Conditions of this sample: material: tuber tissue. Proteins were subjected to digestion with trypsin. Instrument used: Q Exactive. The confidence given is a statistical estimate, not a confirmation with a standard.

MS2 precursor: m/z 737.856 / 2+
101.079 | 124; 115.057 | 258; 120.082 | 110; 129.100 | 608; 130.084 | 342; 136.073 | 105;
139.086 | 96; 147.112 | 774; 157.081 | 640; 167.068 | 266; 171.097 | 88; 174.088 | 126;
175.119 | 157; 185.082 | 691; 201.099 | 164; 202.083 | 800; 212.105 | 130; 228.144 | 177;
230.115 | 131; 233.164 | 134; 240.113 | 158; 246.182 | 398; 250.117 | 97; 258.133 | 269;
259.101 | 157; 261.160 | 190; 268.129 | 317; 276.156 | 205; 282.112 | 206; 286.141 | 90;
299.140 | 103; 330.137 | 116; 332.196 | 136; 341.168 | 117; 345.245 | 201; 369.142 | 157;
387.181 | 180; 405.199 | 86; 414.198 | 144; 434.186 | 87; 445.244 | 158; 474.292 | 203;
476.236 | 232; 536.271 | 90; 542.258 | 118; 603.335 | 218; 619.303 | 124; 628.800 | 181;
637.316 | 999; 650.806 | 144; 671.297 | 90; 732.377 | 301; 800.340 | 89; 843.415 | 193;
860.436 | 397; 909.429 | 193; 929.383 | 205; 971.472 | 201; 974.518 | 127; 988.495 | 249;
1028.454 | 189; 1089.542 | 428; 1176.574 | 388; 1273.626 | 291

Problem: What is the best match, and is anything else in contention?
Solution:
- SNPSTQQEEEVVK, probability 99%

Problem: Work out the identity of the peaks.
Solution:
147.11: y1+
246.18: y2+
474.29: y4+
603.34: y5+
732.38: y6+
860.44: y7+
988.50: y8+
1089.54: y9+
1176.57: y10+
1273.63: y11+
637.32: y11++
202.08: b2+
130.08: y1-NH3+
843.42: y7-NH3+
971.47: y8-NH3+
536.27: y9-H2O++
628.80: y11-NH3++
282.11: b3-NH3+
369.14: b4-NH3+
174.09: a2+
212.11: internal NP
230.12: internal TQ
268.13: internal PST-H2O
286.14: internal PST
414.20: internal PSTQ
542.26: internal PSTQQ
671.30: internal PSTQQE

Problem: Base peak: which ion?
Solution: It is y11++ at m/z 637.316: the last 11 residues (PSTQQEEEVVK), charge 2+.